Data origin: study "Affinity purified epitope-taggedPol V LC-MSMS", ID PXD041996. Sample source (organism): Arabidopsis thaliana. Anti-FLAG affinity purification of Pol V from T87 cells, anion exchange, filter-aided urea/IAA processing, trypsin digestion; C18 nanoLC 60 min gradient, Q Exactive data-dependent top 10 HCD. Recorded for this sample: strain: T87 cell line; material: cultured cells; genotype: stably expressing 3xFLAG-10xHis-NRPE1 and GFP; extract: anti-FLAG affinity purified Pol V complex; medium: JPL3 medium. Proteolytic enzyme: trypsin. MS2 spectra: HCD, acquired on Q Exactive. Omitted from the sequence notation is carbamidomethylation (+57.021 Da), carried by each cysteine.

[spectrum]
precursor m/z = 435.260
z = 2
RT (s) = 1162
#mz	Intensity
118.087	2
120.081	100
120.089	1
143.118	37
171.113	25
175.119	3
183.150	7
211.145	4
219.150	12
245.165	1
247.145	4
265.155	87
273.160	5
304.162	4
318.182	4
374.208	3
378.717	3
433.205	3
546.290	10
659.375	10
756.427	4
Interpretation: LPLIEER [0.90]
Mods: none | Elemental formula: C39H68N10O12 | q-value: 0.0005
Peak identities: y5+ at 659.375, y4+ at 546.290, a2+ at 183.150, y6+ at 756.427, b2+ at 211.145, y2+ at 304.162, y6++ at 378.717, y1+ at 175.119, y3+ at 433.205